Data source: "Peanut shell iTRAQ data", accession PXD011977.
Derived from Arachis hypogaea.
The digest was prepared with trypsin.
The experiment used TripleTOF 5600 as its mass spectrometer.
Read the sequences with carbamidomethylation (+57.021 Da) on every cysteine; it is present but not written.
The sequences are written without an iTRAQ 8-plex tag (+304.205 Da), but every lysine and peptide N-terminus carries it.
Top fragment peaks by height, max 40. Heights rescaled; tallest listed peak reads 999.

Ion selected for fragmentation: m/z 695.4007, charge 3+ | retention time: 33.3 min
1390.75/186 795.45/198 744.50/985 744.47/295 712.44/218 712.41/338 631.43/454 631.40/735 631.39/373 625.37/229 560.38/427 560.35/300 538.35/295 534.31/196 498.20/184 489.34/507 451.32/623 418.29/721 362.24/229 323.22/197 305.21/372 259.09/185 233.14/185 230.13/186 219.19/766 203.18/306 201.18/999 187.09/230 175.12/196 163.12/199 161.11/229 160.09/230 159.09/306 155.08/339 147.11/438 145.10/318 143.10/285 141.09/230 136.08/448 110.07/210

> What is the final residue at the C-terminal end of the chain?
Lysine, symbol K.

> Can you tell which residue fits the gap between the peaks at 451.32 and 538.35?
A difference of 87.03 is observed; it matches serine (S), residue mass 87.03.

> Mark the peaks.
y1 +K = 451.32; y2 +S = 538.35; y4 +SS = 712.41; b1 +I = 418.29; b2 +A = 489.34; b3 +A = 560.38; b4 +A = 631.40; b5 +L = 744.50

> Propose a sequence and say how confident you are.
IAAALPGMETLSSSK
Confidence in the match: 0.99
Alternatives: none

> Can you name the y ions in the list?
y1, y2 and y4.

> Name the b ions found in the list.
b1, b2, b3, b4 and b5.